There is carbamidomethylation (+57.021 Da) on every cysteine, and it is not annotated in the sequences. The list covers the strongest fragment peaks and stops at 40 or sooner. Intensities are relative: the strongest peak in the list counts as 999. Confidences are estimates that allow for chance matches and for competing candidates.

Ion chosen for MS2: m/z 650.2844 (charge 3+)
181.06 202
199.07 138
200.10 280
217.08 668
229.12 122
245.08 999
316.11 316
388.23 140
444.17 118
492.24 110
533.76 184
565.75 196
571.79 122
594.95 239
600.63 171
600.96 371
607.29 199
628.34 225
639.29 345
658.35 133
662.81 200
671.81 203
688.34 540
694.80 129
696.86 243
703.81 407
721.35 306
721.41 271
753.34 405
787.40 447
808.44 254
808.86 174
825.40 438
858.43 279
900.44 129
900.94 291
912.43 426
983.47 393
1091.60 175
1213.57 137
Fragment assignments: y4 (388.23); y7 (688.34); y8 (825.40); y9 (912.43); y10 (983.47); y10^2+ (492.24); y11^2+ (565.75); y12^2+ (639.29); y13^2+ (703.81); y14^2+ (753.34); b2 (245.08); b3 (316.11); b4 (444.17); y11-64^2+ (533.76); y12-64 (1213.57); y12-64^2+ (607.29); y13-64^2+ (671.81); y13-18^2+ (694.80); y14-64^2+ (721.35); y15-17^2+ (808.86); a2 (217.08); internal-AQ (200.10); internal-VE (229.12)
Match: DEAQVEFM[Oxidation]ASHGNEAARA
Probability: 99%
Other candidates: -
Calculated mass: 1947.8381 Da | Mass error: -3.5 ppm | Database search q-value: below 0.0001 | Organism: Mus musculus | Order not fixed by the main ion series: D1-E2, G12-E14, A15-A18

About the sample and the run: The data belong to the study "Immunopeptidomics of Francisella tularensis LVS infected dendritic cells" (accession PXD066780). There was no protease digestion in this experiment. These spectra were measured on Q Exactive.